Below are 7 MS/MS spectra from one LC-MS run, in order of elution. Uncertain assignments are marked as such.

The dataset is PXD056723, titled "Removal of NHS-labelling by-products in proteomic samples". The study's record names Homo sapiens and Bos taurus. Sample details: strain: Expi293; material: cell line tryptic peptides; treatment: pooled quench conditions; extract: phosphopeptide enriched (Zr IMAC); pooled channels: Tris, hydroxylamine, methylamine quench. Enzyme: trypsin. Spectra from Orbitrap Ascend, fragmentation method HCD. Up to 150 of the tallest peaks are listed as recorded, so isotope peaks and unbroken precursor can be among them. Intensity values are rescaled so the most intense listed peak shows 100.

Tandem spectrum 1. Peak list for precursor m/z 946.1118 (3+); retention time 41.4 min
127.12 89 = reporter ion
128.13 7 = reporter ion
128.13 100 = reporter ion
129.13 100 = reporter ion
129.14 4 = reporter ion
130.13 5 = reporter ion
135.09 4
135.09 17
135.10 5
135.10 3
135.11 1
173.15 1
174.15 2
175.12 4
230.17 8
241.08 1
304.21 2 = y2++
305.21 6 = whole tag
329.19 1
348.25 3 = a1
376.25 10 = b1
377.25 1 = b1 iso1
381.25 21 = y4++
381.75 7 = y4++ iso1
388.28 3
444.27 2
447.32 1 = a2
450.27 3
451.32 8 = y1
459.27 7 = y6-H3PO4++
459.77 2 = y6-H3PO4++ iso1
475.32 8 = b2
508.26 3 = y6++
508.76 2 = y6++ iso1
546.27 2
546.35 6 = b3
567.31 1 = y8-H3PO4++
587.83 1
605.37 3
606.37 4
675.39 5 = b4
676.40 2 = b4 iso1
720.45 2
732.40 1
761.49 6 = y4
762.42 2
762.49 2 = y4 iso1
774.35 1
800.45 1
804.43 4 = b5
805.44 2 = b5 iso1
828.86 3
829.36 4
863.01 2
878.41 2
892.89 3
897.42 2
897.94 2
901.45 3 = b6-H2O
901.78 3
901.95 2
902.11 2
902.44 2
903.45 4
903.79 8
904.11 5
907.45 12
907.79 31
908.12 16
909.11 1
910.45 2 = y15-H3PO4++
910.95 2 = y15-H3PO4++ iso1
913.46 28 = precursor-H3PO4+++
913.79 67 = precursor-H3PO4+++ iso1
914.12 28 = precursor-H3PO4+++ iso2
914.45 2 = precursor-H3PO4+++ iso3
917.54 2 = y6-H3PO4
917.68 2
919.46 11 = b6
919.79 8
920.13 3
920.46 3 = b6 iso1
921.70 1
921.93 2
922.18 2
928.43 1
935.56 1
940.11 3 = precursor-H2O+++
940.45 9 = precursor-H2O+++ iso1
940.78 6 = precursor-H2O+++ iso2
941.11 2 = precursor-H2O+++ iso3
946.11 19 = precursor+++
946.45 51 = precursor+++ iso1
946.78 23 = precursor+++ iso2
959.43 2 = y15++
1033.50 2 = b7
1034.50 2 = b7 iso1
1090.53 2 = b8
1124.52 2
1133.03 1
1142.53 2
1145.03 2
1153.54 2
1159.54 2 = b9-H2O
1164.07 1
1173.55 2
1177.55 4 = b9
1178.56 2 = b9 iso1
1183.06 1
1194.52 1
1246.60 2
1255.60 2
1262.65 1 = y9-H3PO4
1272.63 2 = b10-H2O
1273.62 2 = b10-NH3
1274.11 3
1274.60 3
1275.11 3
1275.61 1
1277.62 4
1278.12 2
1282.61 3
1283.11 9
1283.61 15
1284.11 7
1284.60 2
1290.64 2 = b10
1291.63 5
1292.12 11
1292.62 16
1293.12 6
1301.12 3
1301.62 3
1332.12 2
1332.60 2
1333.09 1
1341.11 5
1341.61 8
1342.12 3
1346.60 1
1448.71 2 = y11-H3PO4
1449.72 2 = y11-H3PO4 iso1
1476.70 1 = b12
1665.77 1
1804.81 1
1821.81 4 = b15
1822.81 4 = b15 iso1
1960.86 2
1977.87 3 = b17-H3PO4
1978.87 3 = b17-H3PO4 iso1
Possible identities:
#1 [TMTpro]-AVAEEDNGSIGEETDSS[Phospho]PGRK[TMTpro]: 85%
#2 [TMTpro]-AVAEEDNGSIGEETDS[Phospho]SPGRK[TMTpro]: 10%
The peaks do not settle the modification site.
Chemical formula: C101[13C]14H189N28[15N]4O48P | Precursor mass error: -10.0 ppm | Protein: Stromal interaction molecule 1 (STIM1, Q13586) | Protein's organism: Homo sapiens

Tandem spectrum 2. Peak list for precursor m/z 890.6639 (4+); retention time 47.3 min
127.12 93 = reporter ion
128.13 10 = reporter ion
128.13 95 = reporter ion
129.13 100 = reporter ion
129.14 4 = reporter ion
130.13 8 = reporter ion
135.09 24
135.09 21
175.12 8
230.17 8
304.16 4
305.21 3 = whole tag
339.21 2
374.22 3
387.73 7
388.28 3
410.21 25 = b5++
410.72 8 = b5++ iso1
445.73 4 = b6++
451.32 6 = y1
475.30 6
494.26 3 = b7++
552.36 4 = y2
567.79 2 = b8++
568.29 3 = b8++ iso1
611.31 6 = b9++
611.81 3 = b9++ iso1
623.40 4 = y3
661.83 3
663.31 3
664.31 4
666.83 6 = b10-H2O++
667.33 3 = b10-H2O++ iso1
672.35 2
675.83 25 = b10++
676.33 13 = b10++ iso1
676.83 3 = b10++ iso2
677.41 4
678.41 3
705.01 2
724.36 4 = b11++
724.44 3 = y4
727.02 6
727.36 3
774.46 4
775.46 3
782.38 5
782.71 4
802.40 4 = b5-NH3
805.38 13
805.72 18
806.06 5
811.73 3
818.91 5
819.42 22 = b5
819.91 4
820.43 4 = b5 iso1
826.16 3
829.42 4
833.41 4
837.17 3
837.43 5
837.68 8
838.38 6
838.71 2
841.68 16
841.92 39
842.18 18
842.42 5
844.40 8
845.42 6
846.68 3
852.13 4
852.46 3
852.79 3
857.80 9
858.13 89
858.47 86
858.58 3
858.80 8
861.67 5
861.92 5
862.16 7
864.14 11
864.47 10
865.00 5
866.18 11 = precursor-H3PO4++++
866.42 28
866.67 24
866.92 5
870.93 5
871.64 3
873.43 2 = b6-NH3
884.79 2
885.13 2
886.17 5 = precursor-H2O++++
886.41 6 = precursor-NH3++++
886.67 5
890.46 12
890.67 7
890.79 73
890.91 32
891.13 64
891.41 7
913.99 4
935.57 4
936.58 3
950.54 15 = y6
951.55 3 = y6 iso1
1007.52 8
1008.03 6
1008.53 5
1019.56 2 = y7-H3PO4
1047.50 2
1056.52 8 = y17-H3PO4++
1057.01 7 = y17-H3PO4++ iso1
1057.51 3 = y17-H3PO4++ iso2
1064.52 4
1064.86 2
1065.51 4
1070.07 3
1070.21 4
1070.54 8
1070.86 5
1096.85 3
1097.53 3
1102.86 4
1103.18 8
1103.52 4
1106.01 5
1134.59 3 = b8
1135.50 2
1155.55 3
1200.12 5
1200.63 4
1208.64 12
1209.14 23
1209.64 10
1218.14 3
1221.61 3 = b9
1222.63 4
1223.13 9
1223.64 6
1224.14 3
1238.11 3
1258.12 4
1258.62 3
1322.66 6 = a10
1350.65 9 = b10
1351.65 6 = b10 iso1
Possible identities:
#1 [TMTpro]-RGEGDAPFSEPGTTS[Phospho]TQRPSS[Phospho]PETATK[TMTpro]: 25%
#2 [TMTpro]-RGEGDAPFSEPGTTSTQRPS[Phospho]S[Phospho]PETATK[TMTpro]: 25%
#3 [TMTpro]-RGEGDAPFSEPGT[Phospho]TSTQRPSS[Phospho]PETATK[TMTpro]: 10%
#4 [TMTpro]-RGEGDAPFSEPGTT[Phospho]STQRPSS[Phospho]PETATK[TMTpro]: 10%
#5 none of these: 30%
The peaks do not settle the modification site.

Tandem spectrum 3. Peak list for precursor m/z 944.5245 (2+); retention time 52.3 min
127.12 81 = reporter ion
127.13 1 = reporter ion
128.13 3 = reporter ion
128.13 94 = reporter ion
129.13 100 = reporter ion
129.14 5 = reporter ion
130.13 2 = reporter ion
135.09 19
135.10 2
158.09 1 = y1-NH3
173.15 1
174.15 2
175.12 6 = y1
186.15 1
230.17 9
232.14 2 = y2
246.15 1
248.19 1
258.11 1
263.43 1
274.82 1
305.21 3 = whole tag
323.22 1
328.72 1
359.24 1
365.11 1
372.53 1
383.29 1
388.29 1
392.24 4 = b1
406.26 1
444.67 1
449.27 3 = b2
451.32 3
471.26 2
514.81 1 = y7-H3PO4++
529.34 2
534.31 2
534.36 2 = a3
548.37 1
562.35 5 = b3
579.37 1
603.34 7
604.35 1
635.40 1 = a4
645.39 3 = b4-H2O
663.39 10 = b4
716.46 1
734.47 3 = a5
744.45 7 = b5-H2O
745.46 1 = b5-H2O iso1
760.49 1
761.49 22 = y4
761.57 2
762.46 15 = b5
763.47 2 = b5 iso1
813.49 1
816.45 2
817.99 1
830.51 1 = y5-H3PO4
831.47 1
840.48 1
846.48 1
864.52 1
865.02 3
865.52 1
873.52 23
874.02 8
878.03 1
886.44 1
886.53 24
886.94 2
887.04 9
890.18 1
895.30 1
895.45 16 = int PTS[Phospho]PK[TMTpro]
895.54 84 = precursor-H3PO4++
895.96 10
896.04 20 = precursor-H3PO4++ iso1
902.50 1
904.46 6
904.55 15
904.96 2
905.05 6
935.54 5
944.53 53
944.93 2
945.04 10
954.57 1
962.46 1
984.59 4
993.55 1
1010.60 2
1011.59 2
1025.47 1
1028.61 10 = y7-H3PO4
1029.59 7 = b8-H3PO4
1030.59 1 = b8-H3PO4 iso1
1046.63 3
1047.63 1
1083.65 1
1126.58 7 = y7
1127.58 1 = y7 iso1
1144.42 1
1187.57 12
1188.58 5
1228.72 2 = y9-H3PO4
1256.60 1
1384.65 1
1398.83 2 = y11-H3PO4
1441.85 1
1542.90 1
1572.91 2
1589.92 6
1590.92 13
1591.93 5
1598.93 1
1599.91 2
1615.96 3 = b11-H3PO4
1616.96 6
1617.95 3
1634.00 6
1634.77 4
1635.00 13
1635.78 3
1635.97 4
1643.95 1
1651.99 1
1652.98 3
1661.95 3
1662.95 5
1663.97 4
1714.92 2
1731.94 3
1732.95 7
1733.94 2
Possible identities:
#1 [TMTpro]-SGLTVPTS[Phospho]PK[TMTpro]GR: 98%
Chemical formula: C67[13C]14H141N18[15N]4O26P | Precursor mass error: -7.0 ppm | Protein: Programmed cell death protein 4 (PDCD4, Q53EL6) | Protein's organism: Homo sapiens

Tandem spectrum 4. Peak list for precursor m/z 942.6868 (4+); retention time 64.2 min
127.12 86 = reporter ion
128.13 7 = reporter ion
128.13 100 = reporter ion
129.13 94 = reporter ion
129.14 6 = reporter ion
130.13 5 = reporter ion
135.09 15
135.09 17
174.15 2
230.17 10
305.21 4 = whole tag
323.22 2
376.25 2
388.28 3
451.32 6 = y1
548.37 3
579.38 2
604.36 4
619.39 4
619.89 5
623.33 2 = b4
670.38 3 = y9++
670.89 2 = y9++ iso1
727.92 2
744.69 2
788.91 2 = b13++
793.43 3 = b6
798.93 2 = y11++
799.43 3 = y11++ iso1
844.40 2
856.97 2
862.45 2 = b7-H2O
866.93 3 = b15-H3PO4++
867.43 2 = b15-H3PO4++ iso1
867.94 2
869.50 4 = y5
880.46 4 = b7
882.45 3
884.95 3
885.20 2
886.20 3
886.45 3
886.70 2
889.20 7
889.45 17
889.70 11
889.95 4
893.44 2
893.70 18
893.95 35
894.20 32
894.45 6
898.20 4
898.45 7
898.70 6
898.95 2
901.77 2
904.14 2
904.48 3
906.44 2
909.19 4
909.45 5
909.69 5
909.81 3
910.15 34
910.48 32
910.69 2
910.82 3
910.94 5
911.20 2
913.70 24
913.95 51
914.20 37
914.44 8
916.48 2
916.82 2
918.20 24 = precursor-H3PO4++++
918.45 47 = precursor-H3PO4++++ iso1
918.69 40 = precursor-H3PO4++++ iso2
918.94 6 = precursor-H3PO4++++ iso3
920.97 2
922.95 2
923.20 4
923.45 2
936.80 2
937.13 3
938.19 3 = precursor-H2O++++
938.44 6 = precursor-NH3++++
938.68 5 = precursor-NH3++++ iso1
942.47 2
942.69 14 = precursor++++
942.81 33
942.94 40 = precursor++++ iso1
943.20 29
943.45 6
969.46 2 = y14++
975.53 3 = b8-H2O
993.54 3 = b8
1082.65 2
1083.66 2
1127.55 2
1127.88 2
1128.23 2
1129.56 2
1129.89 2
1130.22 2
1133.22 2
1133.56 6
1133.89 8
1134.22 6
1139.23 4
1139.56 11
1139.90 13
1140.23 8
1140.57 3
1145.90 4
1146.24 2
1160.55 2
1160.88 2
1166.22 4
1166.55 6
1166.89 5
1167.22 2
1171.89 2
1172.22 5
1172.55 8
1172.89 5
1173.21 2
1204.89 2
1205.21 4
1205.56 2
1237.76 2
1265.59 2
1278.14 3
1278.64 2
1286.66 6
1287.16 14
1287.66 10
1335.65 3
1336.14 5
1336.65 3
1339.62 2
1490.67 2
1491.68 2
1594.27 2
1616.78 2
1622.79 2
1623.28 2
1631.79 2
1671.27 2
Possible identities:
#1 [TMTpro]-SSGSVASLPQSDRSS[Phospho]SSS[Phospho]QESLNRPFSSK[TMTpro]: 25%
#2 [TMTpro]-SSGSVASLPQSDRS[Phospho]SSSS[Phospho]QESLNRPFSSK[TMTpro]: 15%
#3 [TMTpro]-SSGSVASLPQSDRSS[Phospho]S[Phospho]SSQESLNRPFSSK[TMTpro]: 10%
#4 [TMTpro]-SSGSVASLPQSDRSS[Phospho]SS[Phospho]SQESLNRPFSSK[TMTpro]: 10%
#5 none of these: 40%
The peaks do not settle the modification site.

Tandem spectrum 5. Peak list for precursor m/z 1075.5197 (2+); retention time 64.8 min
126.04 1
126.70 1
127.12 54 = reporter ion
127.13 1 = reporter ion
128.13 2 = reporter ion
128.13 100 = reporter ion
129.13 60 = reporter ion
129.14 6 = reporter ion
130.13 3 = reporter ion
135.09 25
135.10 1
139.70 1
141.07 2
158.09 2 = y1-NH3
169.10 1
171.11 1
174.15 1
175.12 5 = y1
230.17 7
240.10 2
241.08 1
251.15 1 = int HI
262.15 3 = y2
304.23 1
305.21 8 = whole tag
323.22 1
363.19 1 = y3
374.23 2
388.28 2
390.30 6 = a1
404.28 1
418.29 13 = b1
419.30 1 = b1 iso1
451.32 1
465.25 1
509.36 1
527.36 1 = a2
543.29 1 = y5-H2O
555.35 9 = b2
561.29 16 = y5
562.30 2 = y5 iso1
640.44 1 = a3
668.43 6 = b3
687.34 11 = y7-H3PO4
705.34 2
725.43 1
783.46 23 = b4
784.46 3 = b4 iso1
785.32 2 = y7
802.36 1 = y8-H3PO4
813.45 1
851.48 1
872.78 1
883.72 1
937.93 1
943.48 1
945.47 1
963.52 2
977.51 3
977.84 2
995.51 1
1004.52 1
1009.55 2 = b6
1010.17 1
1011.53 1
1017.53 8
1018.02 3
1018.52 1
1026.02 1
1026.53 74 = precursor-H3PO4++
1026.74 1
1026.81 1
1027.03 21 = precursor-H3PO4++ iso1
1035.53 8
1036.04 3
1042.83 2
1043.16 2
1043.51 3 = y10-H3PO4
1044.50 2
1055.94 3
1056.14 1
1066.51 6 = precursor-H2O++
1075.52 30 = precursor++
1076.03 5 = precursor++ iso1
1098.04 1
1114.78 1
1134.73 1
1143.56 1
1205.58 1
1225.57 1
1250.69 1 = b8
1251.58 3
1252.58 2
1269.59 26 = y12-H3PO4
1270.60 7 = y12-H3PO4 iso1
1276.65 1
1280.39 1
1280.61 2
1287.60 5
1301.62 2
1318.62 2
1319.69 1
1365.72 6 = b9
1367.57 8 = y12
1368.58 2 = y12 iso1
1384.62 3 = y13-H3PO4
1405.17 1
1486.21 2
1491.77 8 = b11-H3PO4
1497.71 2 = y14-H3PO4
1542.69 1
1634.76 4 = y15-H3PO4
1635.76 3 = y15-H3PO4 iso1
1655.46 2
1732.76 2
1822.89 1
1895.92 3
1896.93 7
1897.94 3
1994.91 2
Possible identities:
#1 [TMTpro]-IHIDPEIQDGS[Phospho]PTTSR: 99%
Chemical formula: C82[13C]7H146N23[15N]2O34P | Precursor mass error: -6.0 ppm | Protein: PDZ and LIM domain protein 4 (PDLIM4, P50479) | Protein's organism: Homo sapiens

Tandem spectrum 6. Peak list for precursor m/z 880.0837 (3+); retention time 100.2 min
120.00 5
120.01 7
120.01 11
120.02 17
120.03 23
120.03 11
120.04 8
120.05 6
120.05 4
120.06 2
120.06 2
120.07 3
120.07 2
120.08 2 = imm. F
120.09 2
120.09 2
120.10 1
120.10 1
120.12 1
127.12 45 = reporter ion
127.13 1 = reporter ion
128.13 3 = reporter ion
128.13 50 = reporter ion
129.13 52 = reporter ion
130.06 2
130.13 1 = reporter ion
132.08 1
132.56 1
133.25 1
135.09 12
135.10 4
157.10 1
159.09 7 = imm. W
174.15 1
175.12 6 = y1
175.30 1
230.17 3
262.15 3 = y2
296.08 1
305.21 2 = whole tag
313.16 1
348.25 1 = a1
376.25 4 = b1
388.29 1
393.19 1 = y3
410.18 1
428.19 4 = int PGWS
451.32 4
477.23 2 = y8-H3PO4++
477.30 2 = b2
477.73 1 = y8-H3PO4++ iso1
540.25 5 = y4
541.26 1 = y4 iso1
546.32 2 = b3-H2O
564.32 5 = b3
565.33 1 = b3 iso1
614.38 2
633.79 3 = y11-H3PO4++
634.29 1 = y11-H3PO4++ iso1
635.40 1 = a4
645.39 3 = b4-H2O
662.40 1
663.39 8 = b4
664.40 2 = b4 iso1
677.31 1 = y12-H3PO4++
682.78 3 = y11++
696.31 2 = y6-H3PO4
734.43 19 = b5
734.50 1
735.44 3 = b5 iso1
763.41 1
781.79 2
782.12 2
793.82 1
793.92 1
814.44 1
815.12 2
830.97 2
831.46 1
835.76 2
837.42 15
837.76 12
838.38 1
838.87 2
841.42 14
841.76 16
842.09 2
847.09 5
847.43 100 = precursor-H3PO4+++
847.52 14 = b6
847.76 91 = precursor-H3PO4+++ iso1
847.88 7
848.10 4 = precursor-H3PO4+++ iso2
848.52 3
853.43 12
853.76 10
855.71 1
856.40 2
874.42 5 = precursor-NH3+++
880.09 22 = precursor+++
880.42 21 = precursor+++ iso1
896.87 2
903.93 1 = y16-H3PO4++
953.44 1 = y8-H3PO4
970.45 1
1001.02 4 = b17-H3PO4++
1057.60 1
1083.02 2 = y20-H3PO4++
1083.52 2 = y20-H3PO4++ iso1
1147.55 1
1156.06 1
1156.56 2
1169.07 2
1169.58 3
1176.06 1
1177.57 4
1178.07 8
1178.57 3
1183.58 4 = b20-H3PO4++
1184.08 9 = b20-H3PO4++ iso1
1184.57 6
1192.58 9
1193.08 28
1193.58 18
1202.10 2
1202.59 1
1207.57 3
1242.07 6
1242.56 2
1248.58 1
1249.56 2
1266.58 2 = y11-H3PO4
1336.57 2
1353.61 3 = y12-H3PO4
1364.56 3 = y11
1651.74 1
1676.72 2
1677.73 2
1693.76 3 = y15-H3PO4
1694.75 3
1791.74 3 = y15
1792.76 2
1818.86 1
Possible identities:
#1 [TMTpro]-ATSVALPGWSPSETRSS[Phospho]FMSR: 60%
#2 [TMTpro]-ATSVALPGWSPSETRS[Phospho]SFMSR: 30%
#3 [TMTpro]-ATSVALPGWSPSET[Phospho]RSSFMSR: 5%
The peaks do not settle the modification site.
Protein: Serine/threonine-protein kinase N2 (PKN2, Q16513) | Protein's organism: Homo sapiens

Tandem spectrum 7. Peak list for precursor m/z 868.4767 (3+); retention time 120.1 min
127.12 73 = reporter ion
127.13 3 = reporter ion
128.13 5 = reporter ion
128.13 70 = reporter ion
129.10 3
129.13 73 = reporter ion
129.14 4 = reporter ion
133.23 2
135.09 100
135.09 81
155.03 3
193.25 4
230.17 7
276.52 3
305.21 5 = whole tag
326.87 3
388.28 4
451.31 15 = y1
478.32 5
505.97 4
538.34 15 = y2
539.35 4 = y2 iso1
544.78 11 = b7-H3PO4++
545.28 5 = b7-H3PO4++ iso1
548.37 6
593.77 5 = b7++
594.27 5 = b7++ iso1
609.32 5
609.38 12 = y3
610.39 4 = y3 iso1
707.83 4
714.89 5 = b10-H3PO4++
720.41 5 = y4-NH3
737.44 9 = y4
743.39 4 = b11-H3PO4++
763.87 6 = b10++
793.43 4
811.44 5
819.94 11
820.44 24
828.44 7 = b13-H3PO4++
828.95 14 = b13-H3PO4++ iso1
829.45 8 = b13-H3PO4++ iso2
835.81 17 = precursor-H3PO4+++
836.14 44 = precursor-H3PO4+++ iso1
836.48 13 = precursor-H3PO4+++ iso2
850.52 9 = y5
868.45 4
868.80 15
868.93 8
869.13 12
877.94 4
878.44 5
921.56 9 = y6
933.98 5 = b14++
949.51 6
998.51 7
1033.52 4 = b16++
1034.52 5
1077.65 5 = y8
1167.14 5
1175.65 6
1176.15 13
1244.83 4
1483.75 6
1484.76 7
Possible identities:
#1 [TMTpro]-S[Phospho]NSRLEDQVIGVALQASK[TMTpro]: 55%
#2 [TMTpro]-SNS[Phospho]RLEDQVIGVALQASK[TMTpro]: 35%
The peaks do not settle the modification site.
Protein: Glutamine and serine-rich protein 1 (QSER1, Q2KHR3) | Protein's organism: Homo sapiens